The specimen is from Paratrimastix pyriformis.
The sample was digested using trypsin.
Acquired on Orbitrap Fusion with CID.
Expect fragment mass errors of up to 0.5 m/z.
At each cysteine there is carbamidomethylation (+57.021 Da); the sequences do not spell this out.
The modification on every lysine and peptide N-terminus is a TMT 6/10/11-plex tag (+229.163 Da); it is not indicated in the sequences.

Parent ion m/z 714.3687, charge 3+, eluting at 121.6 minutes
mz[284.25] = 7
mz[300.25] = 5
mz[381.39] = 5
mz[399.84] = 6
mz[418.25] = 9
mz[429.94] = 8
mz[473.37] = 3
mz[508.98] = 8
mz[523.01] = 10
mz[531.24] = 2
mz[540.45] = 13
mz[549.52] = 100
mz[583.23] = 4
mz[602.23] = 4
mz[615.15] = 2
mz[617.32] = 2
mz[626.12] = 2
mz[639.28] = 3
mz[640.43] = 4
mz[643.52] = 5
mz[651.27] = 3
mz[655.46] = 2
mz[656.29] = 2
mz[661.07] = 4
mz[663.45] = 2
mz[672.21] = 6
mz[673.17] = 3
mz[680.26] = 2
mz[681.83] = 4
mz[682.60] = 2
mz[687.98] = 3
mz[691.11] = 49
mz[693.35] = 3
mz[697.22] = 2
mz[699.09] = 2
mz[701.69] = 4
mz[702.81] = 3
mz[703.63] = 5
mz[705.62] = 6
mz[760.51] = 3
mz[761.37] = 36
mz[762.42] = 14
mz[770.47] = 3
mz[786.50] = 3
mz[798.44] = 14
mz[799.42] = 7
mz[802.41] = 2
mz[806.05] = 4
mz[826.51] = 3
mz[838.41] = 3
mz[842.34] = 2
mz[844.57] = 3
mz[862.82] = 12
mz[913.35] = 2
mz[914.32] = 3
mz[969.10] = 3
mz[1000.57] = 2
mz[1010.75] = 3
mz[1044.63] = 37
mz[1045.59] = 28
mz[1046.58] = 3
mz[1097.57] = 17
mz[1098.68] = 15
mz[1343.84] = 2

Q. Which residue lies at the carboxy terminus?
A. R, arginine.

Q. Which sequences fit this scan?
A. AM[Oxidation]LEAPWPSDPVALNER
Probability correct: 0.99

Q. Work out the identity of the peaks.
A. 418.25 (y3) | 531.24 (y4) | 798.44 (y7) | 399.84 (y7²⁺) | 1000.57 (y9) | 1097.57 (y10) | 549.52 (y10²⁺) | 691.11 (y12²⁺) | 1044.63 (b7) | 523.01 (b7²⁺) | 770.47 (b12²⁺) | 806.05 (b13²⁺) | 862.82 (b14²⁺) | 540.45 (y10-H2O²⁺) | 761.37 (b5 or b12-H2O²⁺) | 799.42 (y7+i) | 1045.59 (b7+i) | 1098.68 (y10+i)

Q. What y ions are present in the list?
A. y3, y4, y7, y9, y10 and y12.

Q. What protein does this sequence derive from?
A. Narbonolide/10-deoxymethynolide synthase PikA1 (PAPYR_8948, A0ABQ8U9J5), residues 16071 to 16087.